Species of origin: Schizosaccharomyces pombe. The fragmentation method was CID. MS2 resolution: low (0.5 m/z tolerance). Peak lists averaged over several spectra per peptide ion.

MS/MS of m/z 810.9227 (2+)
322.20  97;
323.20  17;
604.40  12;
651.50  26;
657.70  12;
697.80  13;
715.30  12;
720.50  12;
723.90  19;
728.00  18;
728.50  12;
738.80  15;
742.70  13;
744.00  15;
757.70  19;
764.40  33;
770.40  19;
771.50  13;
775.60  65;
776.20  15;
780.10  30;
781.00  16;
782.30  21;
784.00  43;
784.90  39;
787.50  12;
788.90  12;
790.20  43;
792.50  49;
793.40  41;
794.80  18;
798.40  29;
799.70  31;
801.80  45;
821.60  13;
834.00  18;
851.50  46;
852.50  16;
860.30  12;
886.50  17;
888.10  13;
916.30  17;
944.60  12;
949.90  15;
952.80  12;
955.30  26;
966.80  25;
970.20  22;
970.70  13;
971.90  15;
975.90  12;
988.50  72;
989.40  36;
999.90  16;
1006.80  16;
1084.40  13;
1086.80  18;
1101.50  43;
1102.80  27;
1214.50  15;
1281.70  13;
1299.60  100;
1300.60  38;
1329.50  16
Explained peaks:
322.20	y2 +FR
764.40	y6
851.50	y7 +S
988.50	y8 +H
1101.50	y9 +L
770.40	b6
1299.60	b11
1281.70	b11-18
801.80	prec-18^2
852.50	y7+i
989.40	y8+i
1300.60	b11+i
Ranked matches:
#1 YQDILHSIITDFR (99%)
Mods: none
Chemical formula: C74H113N19O22
Monoisotopic mass: 1619.8308 Da
Share of listed intensity explained: 35%
Taxon: Schizosaccharomyces pombe